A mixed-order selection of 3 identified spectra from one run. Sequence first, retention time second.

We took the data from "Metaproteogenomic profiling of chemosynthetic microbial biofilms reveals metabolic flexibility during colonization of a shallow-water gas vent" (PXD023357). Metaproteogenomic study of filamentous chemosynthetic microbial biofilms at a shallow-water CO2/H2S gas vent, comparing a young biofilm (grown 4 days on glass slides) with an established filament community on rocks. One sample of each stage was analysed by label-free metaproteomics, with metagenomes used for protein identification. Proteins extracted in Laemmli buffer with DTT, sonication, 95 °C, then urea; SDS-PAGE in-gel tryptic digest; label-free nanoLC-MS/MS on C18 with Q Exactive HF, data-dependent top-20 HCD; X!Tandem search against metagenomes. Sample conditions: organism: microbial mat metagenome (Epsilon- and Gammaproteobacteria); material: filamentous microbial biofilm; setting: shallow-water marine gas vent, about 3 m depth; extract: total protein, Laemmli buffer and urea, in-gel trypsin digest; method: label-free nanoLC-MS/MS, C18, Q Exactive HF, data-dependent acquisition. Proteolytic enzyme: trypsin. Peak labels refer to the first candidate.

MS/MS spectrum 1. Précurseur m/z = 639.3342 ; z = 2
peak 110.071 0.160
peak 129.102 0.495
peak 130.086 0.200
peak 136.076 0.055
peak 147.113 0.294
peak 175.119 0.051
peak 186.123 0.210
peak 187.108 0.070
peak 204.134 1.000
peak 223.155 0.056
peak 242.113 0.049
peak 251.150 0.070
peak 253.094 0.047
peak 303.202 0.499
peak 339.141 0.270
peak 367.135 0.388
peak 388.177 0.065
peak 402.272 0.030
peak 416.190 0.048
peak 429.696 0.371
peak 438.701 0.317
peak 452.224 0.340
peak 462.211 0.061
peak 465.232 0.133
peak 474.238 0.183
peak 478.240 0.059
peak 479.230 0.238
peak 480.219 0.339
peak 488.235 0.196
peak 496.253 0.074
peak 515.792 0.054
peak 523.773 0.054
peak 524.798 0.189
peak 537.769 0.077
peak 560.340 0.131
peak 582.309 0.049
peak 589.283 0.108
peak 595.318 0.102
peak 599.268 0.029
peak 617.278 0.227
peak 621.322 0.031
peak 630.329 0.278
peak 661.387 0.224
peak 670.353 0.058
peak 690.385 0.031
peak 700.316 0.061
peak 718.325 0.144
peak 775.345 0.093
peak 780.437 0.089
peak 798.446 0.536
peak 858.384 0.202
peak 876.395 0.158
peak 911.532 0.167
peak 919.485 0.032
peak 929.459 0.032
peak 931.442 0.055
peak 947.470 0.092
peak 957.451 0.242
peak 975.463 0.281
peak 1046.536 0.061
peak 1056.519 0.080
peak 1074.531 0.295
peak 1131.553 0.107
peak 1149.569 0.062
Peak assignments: {"204.13": "y(2)", "798.45": "y(8)", "303.20": "y(3)", "129.10": "y(1)-18", "367.14": "b(4)", "429.70": "b(9)-18^2", "452.22": "a(5)", "480.22": "b(5)", "438.70": "b(9)^2", "1074.53": "b(11)", "147.11": "y(1)", "975.46": "b(10)", "630.33": "parent-18^2", "339.14": "a(4)", "957.45": "b(10)-18", "479.23": "b(10)-18^2", "617.28": "b(6)", "661.39": "y(7)", "186.12": "y(2)-18", "858.38": "b(9)-18", "130.09": "y(1)-17", "488.24": "b(10)^2", "524.80": "y(10)^2", "911.53": "y(9)", "110.07": "imm. H", "876.40": "b(9)", "718.33": "b(7)", "560.34": "y(6)", "589.28": "a(6)", "1131.55": "b(12)", "775.35": "b(8)", "947.47": "a(10)", "780.44": "y(8)-18", "1056.52": "b(11)-18", "537.77": "b(11)^2", "187.11": "y(2)-17", "251.15": "internal HL", "388.18": "b(8)^2", "1046.54": "a(11)", "462.21": "b(5)-18", "700.32": "b(7)-18", "223.16": "internal HL-28", "515.79": "y(10)-18^2", "582.31": "y(11)^2", "253.09": "internal DH", "402.27": "y(4)", "599.27": "b(6)-18"}
ID: GGDHLHTGTVVGK, 0.99
Elution time: 43.6 minutes

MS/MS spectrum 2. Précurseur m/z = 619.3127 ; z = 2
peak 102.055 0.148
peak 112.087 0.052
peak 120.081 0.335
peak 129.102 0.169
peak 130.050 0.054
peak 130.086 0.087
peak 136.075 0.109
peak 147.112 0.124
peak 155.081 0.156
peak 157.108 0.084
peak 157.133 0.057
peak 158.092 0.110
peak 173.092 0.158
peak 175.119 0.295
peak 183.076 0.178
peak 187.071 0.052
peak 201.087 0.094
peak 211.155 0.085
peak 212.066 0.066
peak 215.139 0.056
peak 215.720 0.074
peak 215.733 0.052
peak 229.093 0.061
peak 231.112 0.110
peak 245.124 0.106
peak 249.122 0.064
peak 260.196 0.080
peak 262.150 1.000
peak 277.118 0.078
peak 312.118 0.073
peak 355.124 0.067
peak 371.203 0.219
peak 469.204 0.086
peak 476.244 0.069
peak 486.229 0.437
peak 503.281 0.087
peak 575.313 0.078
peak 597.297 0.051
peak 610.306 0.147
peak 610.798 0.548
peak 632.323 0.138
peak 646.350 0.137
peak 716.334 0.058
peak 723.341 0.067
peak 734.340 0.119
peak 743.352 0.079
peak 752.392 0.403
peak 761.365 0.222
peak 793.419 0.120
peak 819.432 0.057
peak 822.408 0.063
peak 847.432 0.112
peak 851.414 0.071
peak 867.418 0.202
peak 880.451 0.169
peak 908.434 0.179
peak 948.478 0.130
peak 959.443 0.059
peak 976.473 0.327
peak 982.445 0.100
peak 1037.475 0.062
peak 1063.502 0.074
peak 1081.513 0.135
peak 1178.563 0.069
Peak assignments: {"262.15": "y(2)", "610.80": "parent-17^2", "486.23": "b(4)", "752.39": "y(6)", "120.08": "imm. F", "976.47": "b(8)", "175.12": "y(1)", "371.20": "b(3)", "867.42": "y(7)", "102.06": "imm. E", "610.31": "parent-18^2", "1081.51": "y(9)", "948.48": "a(8)", "734.34": "b(6)", "847.43": "b(7)", "158.09": "y(1)-17", "231.11": "internal FT-18", "245.12": "y(2)-17", "982.45": "y(8)", "469.20": "b(4)-17", "157.11": "y(1)-18", "1063.50": "b(9)", "249.12": "internal FT", "959.44": "b(8)-17", "716.33": "b(6)-18", "819.43": "a(7)", "215.14": "internal TI", "112.09": "imm. R-17"}
ID: RVDN[Deamidated]FTIESR, 0.99
Elution time: 59.8 minutes

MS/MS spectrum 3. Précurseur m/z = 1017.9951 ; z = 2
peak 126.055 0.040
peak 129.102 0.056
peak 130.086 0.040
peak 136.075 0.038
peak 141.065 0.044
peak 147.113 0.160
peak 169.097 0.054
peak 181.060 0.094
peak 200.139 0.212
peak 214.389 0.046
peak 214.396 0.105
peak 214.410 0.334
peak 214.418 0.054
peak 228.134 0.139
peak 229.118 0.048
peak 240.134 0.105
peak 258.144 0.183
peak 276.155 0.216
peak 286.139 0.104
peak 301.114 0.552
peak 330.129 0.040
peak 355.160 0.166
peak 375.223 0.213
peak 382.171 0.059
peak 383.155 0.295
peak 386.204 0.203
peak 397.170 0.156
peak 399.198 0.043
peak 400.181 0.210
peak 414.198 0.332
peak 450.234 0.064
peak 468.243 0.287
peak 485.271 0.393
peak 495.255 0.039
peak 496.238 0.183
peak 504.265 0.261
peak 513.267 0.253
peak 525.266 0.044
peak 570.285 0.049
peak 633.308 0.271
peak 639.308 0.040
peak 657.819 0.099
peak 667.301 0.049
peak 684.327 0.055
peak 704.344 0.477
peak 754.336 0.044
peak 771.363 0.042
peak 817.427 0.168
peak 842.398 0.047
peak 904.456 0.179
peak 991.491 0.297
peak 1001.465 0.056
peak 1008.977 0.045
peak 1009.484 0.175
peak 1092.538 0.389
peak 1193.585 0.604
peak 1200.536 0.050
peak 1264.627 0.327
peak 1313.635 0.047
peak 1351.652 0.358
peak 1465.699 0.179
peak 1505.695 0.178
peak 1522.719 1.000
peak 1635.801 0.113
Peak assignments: {"1522.72": "y(15)", "1193.59": "y(11)", "301.11": "internal N[Deamidated]AN", "704.34": "y(6)", "485.27": "a(5)", "1092.54": "y(10)", "1351.65": "y(13)", "414.20": "internal N[Deamidated]ANI", "1264.63": "y(12)", "991.49": "y(9)", "383.16": "b(4)-17", "633.31": "y(5)", "504.27": "y(4)", "513.27": "b(5)", "276.16": "y(2)", "375.22": "y(3)", "200.14": "internal NI-28", "400.18": "b(4)", "258.14": "a(3)", "496.24": "b(5)-17", "904.46": "y(8)", "1465.70": "y(14)", "1505.70": "y(15)-17", "1009.48": "parent-17^2", "817.43": "y(7)", "147.11": "y(1)", "228.13": "internal NI", "1635.80": "y(16)", "286.14": "b(3)", "382.17": "b(4)-18", "129.10": "y(1)-18", "684.33": "b(7)", "1200.54": "b(13)-18", "570.29": "b(6)", "667.30": "b(7)-17", "229.12": "internal EV", "1313.64": "b(14)-18", "842.40": "b(9)", "754.34": "b(8)-17", "399.20": "internal NIGN", "771.36": "b(8)", "130.09": "y(1)-17", "330.13": "internal AEE", "495.26": "b(5)-18"}
ID: VN[Deamidated]ANIGNSATTSSIAEEVEK, 0.98
Elution time: 98.6 minutes